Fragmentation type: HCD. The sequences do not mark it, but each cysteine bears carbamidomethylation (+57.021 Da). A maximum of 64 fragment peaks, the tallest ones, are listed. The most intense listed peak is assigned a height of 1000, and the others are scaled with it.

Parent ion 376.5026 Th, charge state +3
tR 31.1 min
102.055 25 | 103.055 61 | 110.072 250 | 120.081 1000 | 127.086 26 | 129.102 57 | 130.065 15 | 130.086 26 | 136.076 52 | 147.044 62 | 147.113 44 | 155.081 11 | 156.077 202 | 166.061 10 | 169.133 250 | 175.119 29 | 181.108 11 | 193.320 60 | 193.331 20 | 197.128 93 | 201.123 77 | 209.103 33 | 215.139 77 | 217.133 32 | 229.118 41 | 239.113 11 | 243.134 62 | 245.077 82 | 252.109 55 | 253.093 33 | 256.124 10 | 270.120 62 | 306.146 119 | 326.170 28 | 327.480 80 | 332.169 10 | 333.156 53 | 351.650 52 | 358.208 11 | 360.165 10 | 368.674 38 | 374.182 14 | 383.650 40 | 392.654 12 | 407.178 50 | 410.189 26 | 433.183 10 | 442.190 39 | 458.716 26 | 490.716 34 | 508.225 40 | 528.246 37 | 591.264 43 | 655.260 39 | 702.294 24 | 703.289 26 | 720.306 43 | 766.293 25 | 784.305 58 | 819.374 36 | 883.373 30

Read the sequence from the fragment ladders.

At charge 3+, a precursor m/z of 376.5026 gives a neutral mass of 1126.486 Da.

y series, read from the C-terminus, starting from water plus a proton (19.018):
y1 156.077: +137.059 = H
y2 270.120: +114.043 = N
y3 407.178: +137.058 = H
y4 508.225: +101.047 = T
y5 655.260: +147.035 = M(+15.99)
y6 784.305: +129.045 = E
y7 883.373: +99.068 = V
Whole peptide (MH+) minus the last y ion: 244.12 = a gap that could be F + P, or L/I + M

Reading, N- to C-terminus: [gap 244.12]VEM[Oxidation]THNH (unresolved stretches are given as masses).

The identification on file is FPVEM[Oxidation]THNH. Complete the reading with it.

244.12 Da is FP, whose residues add up to 244.121.
The whole peptide comes to 1126.487 Da, against 1126.486 measured.

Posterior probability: 99%
Matched peaks:
immonium E: 102.055
immonium H: 110.072
immonium F: 120.081
y1: 156.077
internal PV-CO: 169.133
internal PV: 197.128
internal VE-CO: 201.123
a2: 217.133
internal VE: 229.118
internal TH: 239.113
y2-H2O: 252.109
y2-NH3: 253.093
y2: 270.120
internal PVE: 326.170
y8^3+: 327.480
y6-H2O^2+: 383.650
y6^2+: 392.654
y3: 407.178
y7-CH4SO^2+: 410.189
y7-H2O^2+: 433.183
y7^2+: 442.190
y8-CH4SO^2+: 458.716
y8^2+: 490.716
y4: 508.225
y5-CH4SO: 591.264
y5: 655.260
y6-CH4SO: 720.306
y6-H2O: 766.293
y6: 784.305
y7-CH4SO: 819.374
y7: 883.373